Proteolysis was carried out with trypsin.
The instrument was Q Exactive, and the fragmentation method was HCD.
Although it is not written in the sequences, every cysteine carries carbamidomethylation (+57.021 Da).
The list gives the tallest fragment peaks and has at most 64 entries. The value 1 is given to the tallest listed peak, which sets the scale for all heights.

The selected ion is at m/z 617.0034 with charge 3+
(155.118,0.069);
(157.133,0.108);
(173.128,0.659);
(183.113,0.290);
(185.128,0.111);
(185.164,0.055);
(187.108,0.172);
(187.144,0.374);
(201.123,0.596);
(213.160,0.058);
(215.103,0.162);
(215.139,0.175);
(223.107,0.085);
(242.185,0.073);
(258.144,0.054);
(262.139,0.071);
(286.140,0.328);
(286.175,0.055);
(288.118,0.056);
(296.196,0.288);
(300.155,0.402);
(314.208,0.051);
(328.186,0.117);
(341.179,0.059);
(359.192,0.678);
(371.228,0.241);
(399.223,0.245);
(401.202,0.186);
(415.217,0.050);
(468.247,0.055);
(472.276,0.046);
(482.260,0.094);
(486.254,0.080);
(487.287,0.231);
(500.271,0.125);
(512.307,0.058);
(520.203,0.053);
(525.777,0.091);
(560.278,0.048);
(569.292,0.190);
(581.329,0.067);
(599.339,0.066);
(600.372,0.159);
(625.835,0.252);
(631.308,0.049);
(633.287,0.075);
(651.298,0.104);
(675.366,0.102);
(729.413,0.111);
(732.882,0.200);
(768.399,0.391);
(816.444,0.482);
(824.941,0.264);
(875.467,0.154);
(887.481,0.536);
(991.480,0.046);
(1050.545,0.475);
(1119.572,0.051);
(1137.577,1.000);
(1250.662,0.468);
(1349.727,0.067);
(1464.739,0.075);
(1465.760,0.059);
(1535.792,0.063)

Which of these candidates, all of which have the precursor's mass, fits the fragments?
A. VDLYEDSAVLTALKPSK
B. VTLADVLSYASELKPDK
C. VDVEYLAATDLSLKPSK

B, VTLADVLSYASELKPDK. Series b and y, matched ions: 3 for A, 24 for B and 2 for C.

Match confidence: 0.99
Labelled peaks: [(262.14, "y2 +DK"), (359.19, "y3 +P"), (487.29, "y4 +K"), (600.37, "y5 +L"), (729.41, "y6 +E"), (816.44, "y7 +S"), (887.48, "y8 +A"), (1050.55, "y9 +Y"), (525.78, "y9 2+"), (1137.58, "y10 +S"), (569.29, "y10 2+"), (1250.66, "y11 +L"), (625.84, "y11 2+"), (1349.73, "y12 +V"), (675.37, "y12 2+"), (732.88, "y13 2+ +D"), (1535.79, "y14 +A"), (768.40, "y14 2+"), (824.94, "y15 2+ +L"), (875.47, "y16 2+ +T"), (201.12, "b2 +VT"), (314.21, "b3 +L"), (500.27, "b5 +AD"), (599.34, "b6 +V"), (341.18, "y3-H2O"), (1119.57, "y10-H2O"), (183.11, "b2-H2O"), (296.20, "b3-H2O"), (482.26, "b5-H2O"), (581.33, "b6-H2O"), (173.13, "a2"), (472.28, "a5"), (157.13, "internal-LA-CO"), (185.13, "internal-LA"), (185.16, "internal-VL-CO"), (187.11, "internal-DV-CO"), (187.14, "internal-TL-CO"), (213.16, "internal-VL"), (215.10, "internal-DV"), (215.14, "internal-TL"), (242.19, "internal-LK"), (286.14, "internal-ADV"), (286.18, "internal-TLA"), (288.12, "internal-ASE"), (300.16, "internal-LAD"), (328.19, "internal-DVL"), (371.23, "internal-ELK"), (399.22, "internal-LADV"), (401.20, "internal-TLAD"), (415.22, "internal-DVLS")]